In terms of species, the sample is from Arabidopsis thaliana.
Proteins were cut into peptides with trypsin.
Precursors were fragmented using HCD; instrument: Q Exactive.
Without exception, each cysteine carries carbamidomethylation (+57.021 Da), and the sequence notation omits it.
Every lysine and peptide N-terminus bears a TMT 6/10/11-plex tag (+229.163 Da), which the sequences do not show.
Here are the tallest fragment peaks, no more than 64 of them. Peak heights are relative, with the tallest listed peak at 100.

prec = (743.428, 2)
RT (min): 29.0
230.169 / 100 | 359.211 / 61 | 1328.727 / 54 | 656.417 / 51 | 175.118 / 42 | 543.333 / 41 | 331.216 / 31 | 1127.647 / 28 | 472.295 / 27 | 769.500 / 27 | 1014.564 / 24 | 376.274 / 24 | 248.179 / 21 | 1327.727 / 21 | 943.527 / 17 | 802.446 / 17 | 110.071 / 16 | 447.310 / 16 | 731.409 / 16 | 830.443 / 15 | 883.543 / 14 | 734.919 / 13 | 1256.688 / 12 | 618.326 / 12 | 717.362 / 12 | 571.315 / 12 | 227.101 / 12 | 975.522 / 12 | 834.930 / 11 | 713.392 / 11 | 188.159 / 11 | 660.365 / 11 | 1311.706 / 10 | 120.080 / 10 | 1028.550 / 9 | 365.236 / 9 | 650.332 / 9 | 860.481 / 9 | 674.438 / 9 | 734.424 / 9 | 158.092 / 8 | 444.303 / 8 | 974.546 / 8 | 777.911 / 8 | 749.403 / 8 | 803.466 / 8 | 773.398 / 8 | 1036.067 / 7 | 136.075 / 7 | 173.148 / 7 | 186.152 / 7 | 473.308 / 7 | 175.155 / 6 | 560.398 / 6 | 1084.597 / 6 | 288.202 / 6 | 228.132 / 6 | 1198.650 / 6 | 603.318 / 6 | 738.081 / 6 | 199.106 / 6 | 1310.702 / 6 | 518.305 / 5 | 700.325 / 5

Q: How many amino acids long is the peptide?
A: The peptide has 11 residues.

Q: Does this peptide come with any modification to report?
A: No, there is none to report.

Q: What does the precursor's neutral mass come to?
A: The calculation (m/z − 1.00728) × 2 returns 1484.841 Da.

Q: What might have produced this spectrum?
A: ELALLNSNNLR [almost certain, 99%]

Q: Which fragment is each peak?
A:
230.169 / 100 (tag ion) | 359.211 / 61 (b1) | 1328.727 / 54 (?) | 656.417 / 51 (b4) | 175.118 / 42 (y1) | 543.333 / 41 (b3) | 331.216 / 31 (a1) | 1127.647 / 28 (y10) | 472.295 / 27 (b2) | 769.500 / 27 (b5) | 1014.564 / 24 (y9) | 376.274 / 24 (?) | 248.179 / 21 (?) | 1327.727 / 21 (?) | 943.527 / 17 (y8) | 802.446 / 17 (?) | 110.071 / 16 (?) | 447.310 / 16 (?) | 731.409 / 16 (?) | 830.443 / 15 (y7) | 883.543 / 14 (b6) | 734.919 / 13 (parent-NH3++) | 1256.688 / 12 (?) | 618.326 / 12 (?) | 717.362 / 12 (y6) | 571.315 / 12 (?) | 227.101 / 12 (?) | 975.522 / 12 (?) | 834.930 / 11 (?) | 713.392 / 11 (?) | 188.159 / 11 (?) | 660.365 / 11 (?) | 1311.706 / 10 (?) | 120.080 / 10 (?) | 1028.550 / 9 (?) | 365.236 / 9 (?) | 650.332 / 9 (?) | 860.481 / 9 (?) | 674.438 / 9 (?) | 734.424 / 9 (parent-H2O++) | 158.092 / 8 (y1-NH3) | 444.303 / 8 (a2) | 974.546 / 8 (?) | 777.911 / 8 (?) | 749.403 / 8 (?) | 803.466 / 8 (?) | 773.398 / 8 (?) | 1036.067 / 7 (?) | 136.075 / 7 (?) | 173.148 / 7 (?) | 186.152 / 7 (?) | 473.308 / 7 (?) | 175.155 / 6 (?) | 560.398 / 6 (?) | 1084.597 / 6 (?) | 288.202 / 6 (y2) | 228.132 / 6 (int(LN)) | 1198.650 / 6 (b9) | 603.318 / 6 (y5) | 738.081 / 6 (?) | 199.106 / 6 (?) | 1310.702 / 6 (?) | 518.305 / 5 (?) | 700.325 / 5 (?)

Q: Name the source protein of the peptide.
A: KH domain-containing protein At2g38610 (At2g38610, Q9ZVI3), residues 250 to 260 (other genes whose proteins hold it: 1).

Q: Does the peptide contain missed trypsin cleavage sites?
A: Zero missed sites.

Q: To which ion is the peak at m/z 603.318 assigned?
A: It is y5 at m/z 603.318: the last 5 residues (SNNLR), charge 1+.